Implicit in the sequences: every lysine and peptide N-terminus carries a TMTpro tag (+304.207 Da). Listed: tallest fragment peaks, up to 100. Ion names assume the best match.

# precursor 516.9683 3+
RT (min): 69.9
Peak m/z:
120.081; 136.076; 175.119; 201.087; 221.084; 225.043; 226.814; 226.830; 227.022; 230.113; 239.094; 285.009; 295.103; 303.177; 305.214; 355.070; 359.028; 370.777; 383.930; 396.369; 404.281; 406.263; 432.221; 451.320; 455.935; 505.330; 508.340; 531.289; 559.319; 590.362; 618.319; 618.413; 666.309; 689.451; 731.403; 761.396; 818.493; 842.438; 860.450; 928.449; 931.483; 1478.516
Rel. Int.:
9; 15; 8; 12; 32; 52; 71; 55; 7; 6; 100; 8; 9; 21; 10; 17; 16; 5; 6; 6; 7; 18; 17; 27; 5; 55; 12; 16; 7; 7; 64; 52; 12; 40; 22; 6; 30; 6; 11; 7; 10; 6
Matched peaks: 175.119 = y1 | 303.177 = y2 | 432.221 = y3 | 531.289 = y4 | 618.319 = y5 | 731.403 = y6 | 860.450 = y7 | 931.483 = y8 | 406.263 = b1 | 505.330 = b2 | 618.413 = b3 | 689.451 = b4 | 818.493 = b5 | 842.438 = y7-H2O | 201.087 = int. AE | 305.214 = cleaved tag
Potential peptides:
1. TVLAELSVEQR	99%
Modified residues: only the fixed ones
Monoisotopic mass: 1547.8844 Da
Precursor mass error: -0.8 ppm
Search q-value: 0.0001

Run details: The peptides come from proteins digested with trypsin. Note that the instrument was Orbitrap Fusion Lumos.